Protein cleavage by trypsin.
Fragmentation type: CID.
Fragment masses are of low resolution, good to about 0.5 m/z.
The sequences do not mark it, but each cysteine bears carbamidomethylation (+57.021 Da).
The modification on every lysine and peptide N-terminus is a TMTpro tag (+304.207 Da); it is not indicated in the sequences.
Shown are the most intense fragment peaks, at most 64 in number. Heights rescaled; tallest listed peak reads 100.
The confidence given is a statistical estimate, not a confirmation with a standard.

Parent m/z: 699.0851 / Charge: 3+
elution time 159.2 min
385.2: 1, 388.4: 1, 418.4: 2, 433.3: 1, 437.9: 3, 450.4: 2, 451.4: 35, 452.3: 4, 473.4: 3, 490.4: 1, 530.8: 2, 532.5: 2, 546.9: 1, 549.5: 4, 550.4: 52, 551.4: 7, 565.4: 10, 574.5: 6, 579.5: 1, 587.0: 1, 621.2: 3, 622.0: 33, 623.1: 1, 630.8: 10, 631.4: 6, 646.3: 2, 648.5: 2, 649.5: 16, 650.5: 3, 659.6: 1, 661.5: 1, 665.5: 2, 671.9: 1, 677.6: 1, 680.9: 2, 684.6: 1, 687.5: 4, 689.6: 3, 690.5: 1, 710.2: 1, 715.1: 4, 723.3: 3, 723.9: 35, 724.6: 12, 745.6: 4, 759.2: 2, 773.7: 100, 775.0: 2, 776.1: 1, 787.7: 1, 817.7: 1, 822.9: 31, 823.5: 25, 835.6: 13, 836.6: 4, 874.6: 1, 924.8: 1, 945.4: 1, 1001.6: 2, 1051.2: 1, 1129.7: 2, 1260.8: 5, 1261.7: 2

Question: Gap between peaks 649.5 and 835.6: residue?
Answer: They sit 186.1 apart, and that matches tryptophan (W) (residue mass 186.1).

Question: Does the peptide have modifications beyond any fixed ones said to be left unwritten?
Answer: No modifications to list.

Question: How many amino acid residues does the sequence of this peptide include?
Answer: Peptide length = 13 residues.

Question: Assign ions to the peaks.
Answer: 437.9 -> b5^2, 451.4 -> y1, 452.3 -> y1 isotope, 473.4 -> b6^2, 550.4 -> y2, 551.4 -> y2 isotope, 565.4 -> b8-H2O^2, 574.5 -> b8^2, 622.0 -> b9-H2O^2, 630.8 -> b9^2, 649.5 -> y3, 650.5 -> y3 isotope, 715.1 -> b10-H2O^2, 723.9 -> b10^2, 745.6 -> b4, 773.7 -> b11^2, 822.9 -> b12^2, 835.6 -> y4, 836.6 -> y4 isotope, 1129.7 -> b8-H2O, 1260.8 -> b9, 1261.7 -> b9 isotope

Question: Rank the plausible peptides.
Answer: DILVEADSLWVVK
Posterior probability: 0.99